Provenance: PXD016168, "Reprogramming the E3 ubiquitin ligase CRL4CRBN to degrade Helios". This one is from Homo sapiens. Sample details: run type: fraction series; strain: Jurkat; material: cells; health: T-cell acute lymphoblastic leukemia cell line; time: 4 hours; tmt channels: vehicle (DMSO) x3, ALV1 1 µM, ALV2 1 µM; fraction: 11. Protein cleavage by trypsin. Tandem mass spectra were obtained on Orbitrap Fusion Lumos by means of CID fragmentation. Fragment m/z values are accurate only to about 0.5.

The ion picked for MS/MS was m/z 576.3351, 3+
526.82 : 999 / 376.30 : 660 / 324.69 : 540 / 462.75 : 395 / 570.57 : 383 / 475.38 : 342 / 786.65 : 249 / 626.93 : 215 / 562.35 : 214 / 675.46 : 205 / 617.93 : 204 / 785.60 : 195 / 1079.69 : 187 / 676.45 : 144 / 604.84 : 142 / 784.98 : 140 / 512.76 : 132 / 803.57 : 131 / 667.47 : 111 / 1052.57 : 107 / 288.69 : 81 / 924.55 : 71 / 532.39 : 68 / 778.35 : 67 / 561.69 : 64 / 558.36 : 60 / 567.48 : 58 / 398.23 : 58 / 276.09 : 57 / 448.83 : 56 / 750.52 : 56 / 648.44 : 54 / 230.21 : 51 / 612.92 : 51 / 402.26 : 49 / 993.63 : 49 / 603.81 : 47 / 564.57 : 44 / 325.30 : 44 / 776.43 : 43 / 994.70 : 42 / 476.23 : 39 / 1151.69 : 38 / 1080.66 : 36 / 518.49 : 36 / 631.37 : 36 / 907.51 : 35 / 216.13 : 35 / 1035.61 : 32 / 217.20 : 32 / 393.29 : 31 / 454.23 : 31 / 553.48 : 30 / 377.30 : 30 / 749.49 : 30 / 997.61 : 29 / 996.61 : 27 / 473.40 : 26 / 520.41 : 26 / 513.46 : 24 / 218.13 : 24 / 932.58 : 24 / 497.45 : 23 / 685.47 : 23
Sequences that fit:
* (+229.16)-RFDFEQVTVK(+229.16), 99%
Formula: C74[13C]8H129N17[15N]2O21; Mass error: +0.9 ppm; Matched intensity: 69%; Backbone bonds with an ion: 7 of 9; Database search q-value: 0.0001; Source protein: Microprocessor complex subunit DGCR8 (DGCR8, Q8WYQ5); Residues: 447-456; Neutral mass: 1725.983 Da
Marked peaks: {"288.69": "y(3)(2+)", "324.69": "b(3)(2+)", "376.30": "y(1)", "377.30": "y(1) 13C", "398.23": "b(4)(2+)", "402.26": "y(5)(2+)", "462.75": "b(5)(2+)", "475.38": "y(2)", "476.23": "y(2) 13C", "526.82": "b(6)(2+)", "570.57": "prec-18(3+)", "617.93": "b(8)-18(2+)", "626.93": "b(8)(2+)", "631.37": "b(3)-17", "648.44": "b(3)", "667.47": "b(9)-18(2+)", "675.46": "y(4)", "785.60": "y(5)-18", "803.57": "y(5)", "907.51": "b(5)-17", "924.55": "b(5)", "932.58": "y(6)", "1052.57": "b(6)", "1079.69": "y(7)", "1080.66": "y(7) 13C", "1151.69": "b(7)"}